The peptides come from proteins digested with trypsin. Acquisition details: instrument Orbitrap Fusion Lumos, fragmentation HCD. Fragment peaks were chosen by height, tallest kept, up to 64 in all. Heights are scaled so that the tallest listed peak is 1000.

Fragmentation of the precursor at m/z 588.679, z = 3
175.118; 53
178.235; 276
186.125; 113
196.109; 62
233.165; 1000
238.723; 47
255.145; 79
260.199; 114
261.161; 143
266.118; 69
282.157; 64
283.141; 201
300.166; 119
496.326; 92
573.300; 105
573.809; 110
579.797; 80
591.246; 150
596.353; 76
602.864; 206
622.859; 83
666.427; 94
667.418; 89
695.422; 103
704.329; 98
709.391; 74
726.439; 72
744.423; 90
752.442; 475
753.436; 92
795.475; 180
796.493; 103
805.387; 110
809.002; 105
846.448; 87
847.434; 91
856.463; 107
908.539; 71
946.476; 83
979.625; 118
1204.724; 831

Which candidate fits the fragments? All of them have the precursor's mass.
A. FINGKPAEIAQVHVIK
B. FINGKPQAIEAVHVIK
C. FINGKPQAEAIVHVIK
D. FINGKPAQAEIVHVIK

B

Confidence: 99%
Assignments:
260.199,y2
496.326,y4
666.427,y6
795.475,y7
908.539,y8
1204.724,y11
602.864,y11(2+)
695.422,y13(2+)
752.442,y14(2+)
261.161,b2
856.463,b8
233.165,a2
186.125,internal GK
300.166,internal NGK